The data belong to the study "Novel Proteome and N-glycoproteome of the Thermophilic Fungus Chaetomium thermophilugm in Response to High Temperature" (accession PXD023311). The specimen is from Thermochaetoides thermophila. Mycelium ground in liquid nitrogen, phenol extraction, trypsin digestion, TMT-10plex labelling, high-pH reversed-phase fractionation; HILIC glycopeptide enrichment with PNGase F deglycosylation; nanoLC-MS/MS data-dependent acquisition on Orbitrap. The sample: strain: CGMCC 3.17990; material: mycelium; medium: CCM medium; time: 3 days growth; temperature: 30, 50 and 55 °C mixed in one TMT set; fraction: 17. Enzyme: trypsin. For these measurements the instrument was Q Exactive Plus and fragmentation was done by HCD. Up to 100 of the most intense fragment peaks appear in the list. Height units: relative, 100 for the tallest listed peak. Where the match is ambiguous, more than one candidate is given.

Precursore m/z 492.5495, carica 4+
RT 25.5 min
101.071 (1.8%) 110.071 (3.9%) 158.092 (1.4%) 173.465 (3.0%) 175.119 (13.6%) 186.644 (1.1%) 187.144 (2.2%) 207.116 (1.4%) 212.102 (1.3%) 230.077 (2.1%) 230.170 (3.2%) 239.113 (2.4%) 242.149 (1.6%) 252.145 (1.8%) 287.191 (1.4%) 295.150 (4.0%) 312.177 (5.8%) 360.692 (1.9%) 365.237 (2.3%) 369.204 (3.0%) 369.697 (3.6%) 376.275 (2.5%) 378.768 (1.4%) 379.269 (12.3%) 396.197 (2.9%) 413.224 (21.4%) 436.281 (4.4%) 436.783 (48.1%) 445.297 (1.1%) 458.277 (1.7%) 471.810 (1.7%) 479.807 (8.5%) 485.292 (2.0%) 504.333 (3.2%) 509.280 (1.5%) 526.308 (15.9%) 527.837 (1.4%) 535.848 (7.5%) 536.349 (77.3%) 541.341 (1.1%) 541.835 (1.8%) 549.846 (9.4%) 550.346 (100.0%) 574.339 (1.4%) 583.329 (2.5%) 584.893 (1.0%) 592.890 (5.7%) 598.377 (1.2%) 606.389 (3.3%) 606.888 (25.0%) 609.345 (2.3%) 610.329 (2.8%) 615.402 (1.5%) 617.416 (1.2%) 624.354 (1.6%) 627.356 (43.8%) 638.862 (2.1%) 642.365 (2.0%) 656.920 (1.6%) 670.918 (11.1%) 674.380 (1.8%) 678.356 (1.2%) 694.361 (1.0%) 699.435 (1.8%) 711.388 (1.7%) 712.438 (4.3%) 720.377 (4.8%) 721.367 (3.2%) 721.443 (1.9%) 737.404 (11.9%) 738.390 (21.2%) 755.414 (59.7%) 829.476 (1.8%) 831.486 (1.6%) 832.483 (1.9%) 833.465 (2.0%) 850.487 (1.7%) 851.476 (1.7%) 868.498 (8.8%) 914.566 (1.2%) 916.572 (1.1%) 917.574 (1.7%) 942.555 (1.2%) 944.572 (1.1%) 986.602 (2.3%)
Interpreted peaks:
- b6++, 550.346
- y6, 755.414
- b4++, 436.783
- y5, 627.356
- b7++, 606.888
- y3, 413.224
- y6-NH3, 738.390
- y4, 526.308
- y1, 175.119
- b3++, 379.269
- y6-H2O, 737.404
- b8++, 670.918
- y7, 868.498
- y2, 312.177
- b9-H2O++, 712.438
- y2-NH3, 295.150
- immonium H, 110.071
- y6-NH3++, 369.697
- tag ion, 230.170
- y6-H2O++, 369.204
- y3-NH3, 396.197
- y5-NH3, 610.329
- int(TH), 239.113
- y5-H2O, 609.345
- b5, 986.602
- int(DN), 230.077
- b5-NH3++, 485.292
- y12-NH3++, 832.483
- b9++, 721.443
- immonium Q, 101.071
- b6-NH3++, 541.835
- y7-H2O, 850.487
- y7-NH3, 851.476
- int(IQ), 242.149
- y4-NH3, 509.280
- y1-NH3, 158.092
- b1, 287.191
- y3++, 207.116
- b7-NH3++, 598.377
- b6-H2O++, 541.341
Top candidate: (+229.16)-GLK(+229.16)DNIIQTLTHR (99%)
Modifications: a TMT 6/10/11-plex tag on the N-terminus and a TMT 6/10/11-plex tag on K3; Molecular formula: C81[13C]8H153N23[15N]2O24; Share of listed intensity explained: 71%; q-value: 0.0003; From protein: Putative chromatin structure remodeling complex protein (CTHT_0037900, G0S882); Protein positions: 543-555; Species: Chaetomium thermophilum; Stretches of unproven order: L2-K3